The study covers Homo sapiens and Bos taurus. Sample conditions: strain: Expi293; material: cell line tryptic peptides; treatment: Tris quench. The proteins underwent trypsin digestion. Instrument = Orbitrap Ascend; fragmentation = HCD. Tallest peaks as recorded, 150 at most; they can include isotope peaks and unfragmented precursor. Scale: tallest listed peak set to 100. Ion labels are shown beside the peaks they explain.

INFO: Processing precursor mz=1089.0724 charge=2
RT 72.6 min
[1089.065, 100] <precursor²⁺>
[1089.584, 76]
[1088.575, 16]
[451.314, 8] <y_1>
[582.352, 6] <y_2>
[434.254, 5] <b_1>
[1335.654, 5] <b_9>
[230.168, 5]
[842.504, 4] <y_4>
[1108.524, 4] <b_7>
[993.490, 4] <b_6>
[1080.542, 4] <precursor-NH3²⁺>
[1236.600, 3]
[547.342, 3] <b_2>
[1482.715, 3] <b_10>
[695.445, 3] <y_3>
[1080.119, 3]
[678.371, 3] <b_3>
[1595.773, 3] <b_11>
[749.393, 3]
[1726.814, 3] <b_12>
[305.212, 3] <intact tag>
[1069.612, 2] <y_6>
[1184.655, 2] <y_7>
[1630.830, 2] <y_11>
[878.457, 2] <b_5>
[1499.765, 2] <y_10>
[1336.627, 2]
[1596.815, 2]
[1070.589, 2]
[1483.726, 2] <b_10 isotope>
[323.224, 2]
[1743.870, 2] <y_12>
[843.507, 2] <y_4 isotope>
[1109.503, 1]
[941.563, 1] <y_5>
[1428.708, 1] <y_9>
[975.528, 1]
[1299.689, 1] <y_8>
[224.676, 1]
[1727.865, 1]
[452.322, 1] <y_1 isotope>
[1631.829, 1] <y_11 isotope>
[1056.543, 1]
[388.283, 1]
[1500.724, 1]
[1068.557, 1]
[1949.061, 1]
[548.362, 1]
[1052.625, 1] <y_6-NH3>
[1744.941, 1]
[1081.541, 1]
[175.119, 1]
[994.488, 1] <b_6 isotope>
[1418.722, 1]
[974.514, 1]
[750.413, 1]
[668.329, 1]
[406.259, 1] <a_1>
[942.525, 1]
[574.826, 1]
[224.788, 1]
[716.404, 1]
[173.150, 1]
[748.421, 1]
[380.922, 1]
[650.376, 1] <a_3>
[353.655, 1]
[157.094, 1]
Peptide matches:
#1 [TMTpro]-EIMAEDDQVFLMK[TMTpro] | 99%
Modified residues: a TMTpro tag on the N-terminus and a TMTpro tag on K13
Formula: C84[13C]14H159N17[15N]4O29S2
Error: -4.7 ppm
Bonds covered: 12 of 12